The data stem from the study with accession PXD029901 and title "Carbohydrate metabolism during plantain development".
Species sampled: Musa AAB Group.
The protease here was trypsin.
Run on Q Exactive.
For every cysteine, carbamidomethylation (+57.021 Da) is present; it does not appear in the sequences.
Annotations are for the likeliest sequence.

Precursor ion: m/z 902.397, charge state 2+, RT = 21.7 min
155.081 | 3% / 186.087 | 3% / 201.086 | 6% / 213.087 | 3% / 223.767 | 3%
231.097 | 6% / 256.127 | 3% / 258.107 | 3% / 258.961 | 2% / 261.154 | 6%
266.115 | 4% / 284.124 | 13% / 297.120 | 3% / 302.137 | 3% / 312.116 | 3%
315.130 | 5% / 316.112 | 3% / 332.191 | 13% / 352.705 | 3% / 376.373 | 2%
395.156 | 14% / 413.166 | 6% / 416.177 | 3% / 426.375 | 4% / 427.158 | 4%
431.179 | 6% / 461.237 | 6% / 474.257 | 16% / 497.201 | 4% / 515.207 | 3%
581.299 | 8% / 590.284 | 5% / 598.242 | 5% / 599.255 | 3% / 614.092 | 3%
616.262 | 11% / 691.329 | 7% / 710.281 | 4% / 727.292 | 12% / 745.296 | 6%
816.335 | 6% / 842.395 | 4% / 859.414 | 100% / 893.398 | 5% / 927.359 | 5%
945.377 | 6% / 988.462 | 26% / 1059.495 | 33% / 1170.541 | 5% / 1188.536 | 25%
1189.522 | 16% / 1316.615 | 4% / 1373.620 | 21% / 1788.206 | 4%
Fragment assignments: 261.154 y2 +NK | 332.191 y3 +A | 461.237 y4 +E | 590.284 y5 +E | 691.329 y6 +T | 859.414 y8 +PA | 988.462 y9 +E | 1059.495 y10 +A | 1188.536 y11 +E | 1316.615 y12 +Q | 1373.620 y13 +G | 201.086 b2 +EA | 302.137 b3 +T | 431.179 b4 +E | 616.262 b6 +GQ | 745.296 b7 +E | 816.335 b8 +A | 945.377 b9 +E | 842.395 y8-NH3 | 1170.541 y11-H2O | 284.124 b3-H2O | 413.166 b4-H2O | 598.242 b6-H2O | 727.292 b7-H2O | 927.359 b9-H2O | 893.398 precursor-H2O^2 | 186.087 int GQ | 213.087 int TE-H2O | 231.097 int TE | 258.107 int QE | 297.120 int EGQ-H2O | 315.130 int EGQ | 416.177 int TEGQ
Leading candidate: EATEGQEAEPATEEANK
Chance of being right: 99%
Formula: C72H114N20O34
Explained intensity: 77%
Bond coverage: 13 of 16
Observed mass: 1802.779 Da